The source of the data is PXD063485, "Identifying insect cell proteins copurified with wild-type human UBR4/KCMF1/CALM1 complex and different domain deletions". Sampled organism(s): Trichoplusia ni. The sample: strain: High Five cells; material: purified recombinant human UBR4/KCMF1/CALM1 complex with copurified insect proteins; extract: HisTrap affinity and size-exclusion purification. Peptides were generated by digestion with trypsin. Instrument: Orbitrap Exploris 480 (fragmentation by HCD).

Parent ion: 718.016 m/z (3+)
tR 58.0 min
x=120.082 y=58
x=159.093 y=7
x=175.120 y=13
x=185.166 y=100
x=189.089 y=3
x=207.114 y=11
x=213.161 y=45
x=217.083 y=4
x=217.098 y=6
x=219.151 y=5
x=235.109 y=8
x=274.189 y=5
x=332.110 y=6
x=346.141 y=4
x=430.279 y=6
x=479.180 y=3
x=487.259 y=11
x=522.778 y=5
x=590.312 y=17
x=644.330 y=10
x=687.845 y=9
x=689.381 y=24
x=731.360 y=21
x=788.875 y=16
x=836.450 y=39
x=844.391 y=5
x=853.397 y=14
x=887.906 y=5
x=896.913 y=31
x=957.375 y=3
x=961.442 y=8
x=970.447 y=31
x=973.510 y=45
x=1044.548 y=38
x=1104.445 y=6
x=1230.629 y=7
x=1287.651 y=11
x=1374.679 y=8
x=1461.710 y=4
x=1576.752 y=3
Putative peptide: LVFSEDSSGWAHFVC[+57.0215]GVVR (99%)
Molecular formula: C97H142N26O28S | Calculated monoisotopic mass: 2151.0208 Da | Intensity explained: 97% | Cleavages seen: 16 of 18 | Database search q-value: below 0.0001 | From protein: Uncharacterized protein LOC113496134 (LOC113496134, A0A7E5VRY9) | Protein positions: 403-421 | Precursor neutral mass: 2151.026 Da
Ion assignments:
- F immonium, 120.082
- W immonium, 159.093
- y1, 175.120
- a2, 185.166
- internal-SE-CO, 189.089
- internal-FS-CO, 207.114
- b2, 213.161
- internal-SE, 217.083
- internal-FS-H2O, 217.098
- internal-FS, 235.109
- y2, 274.189
- internal-SED, 332.110
- y4, 430.279
- internal-FSED, 479.180
- y8^2, 487.259
- y9^2, 522.778
- y5, 590.312
- y11^2, 644.330
- y12^2, 687.845
- y6, 689.381
- y13^2, 731.360
- y14^2, 788.875
- y7, 836.450
- y15-H2O^2, 844.391
- y15^2, 853.397
- y16-H2O^2, 887.906
- y16^2, 896.913
- y17-H2O^2, 961.442
- y17^2, 970.447
- y8, 973.510
- y9, 1044.548
- y10, 1230.629
- y11, 1287.651
- y12, 1374.679
- y13, 1461.710
- y14, 1576.752